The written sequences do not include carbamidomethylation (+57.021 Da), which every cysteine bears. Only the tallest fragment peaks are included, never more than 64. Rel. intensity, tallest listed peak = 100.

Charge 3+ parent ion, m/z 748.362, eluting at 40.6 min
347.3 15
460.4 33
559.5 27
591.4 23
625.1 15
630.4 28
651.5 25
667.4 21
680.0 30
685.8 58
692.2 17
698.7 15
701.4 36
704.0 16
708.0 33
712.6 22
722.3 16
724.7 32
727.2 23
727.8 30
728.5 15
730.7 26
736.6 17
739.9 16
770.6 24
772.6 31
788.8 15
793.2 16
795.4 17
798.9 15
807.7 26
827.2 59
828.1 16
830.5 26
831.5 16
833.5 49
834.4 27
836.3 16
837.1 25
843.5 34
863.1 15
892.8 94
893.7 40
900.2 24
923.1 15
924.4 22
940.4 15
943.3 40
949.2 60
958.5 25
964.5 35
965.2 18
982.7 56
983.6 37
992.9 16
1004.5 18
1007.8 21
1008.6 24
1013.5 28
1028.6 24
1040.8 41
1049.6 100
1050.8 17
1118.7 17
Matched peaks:
- 347.3: y3 +EAK
- 460.4: y4 +L
- 591.4: y5 +M
- 833.5: y7 +EL
- 1118.7: y10 +DGI
- 724.7: y14^2
- 667.4: b6
- 795.4: b7 +Q
- 770.6: b15^2
- 827.2: b16^2 +L
- 892.8: b17^2 +M
- 949.2: b18^2 +L
- 1013.5: b19^2 +E
- 834.4: y7+i
Rank 1: TSPYAFQGMAADGIELMLEAK - probable, 90%
Mods: none
Molecular formula: C99H155N23O32S2
Matched intensity: 28%
Order taken from the database: T1-F6, G8-A11, D12-I14, A20-K21

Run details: Sample source (organism): Eubacterium limosum. Experimental condition: strain: ATCC 8486; material: cells; medium: defined medium with 50 mM proline betaine; treatment: growth substrate proline betaine. The enzyme used for digestion was trypsin. Recorded on Orbitrap Fusion. Fragment masses are of low resolution, good to about 0.5 m/z.